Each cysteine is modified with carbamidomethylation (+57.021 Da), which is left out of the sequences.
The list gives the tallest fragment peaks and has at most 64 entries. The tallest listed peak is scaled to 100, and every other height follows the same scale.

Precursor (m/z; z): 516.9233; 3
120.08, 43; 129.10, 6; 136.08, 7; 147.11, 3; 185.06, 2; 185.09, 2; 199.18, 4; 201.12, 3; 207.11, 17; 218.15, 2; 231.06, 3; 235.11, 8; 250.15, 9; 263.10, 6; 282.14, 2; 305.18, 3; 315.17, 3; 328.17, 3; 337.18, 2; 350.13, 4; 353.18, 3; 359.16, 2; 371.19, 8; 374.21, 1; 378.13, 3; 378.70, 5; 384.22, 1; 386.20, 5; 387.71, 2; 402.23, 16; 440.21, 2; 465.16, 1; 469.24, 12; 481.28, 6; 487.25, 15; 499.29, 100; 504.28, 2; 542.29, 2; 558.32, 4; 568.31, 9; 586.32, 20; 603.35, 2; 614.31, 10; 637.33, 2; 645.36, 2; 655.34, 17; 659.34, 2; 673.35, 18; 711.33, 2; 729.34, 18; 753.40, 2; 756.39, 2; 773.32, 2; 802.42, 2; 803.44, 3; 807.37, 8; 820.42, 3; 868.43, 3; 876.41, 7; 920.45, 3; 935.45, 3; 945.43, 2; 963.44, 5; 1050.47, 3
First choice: KGEATVSFDDPPSAK 99%
Modified residues: none | Elemental formula: C67H105N17O25 | Share of listed intensity explained: 86% | Precursor neutral mass: 1547.748 Da | Stretches of unproven order: K1-E3
Peaks accounted for:
* 120.08 = F immonium
* 129.10 = y1-H2O
* 147.11 = y1
* 185.09 = b4-NH3++
* 201.12 = y2-NH3
* 207.11 = SF-CO internal
* 218.15 = y2
* 231.06 = DD internal
* 235.11 = SF internal
* 250.15 = y5++
* 263.10 = FD internal
* 282.14 = PPS internal
* 305.18 = y3
* 315.17 = b3
* 328.17 = b7-H2O++
* 337.18 = b7++
* 350.13 = SFD internal
* 353.18 = PPSA internal
* 359.16 = GEAT internal
* 378.13 = FDD internal
* 384.22 = y4-H2O
* 386.20 = b4
* 402.23 = y4
* 465.16 = SFDD internal
* 469.24 = b5-H2O
* 481.28 = y5-H2O
* 487.25 = b5
* 499.29 = y5
* 558.32 = a6
* 568.31 = b6-H2O
* 586.32 = b6
* 614.31 = y6
* 645.36 = a7
* 655.34 = b7-H2O
* 673.35 = b7
* 711.33 = y7-H2O
* 729.34 = y7
* 820.42 = b8
* 876.41 = y8
* 935.45 = b9
* 945.43 = y9-H2O
* 963.44 = y9
* 1050.47 = b10

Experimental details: In terms of species, the sample is from Homo sapiens. Sample details: run type: fraction series; strain: Hep3B; material: cells; health: hepatocellular carcinoma; method: Q Exactive, data-dependent LC-MS/MS; fraction: fraction 19. Fragmentation technique: HCD.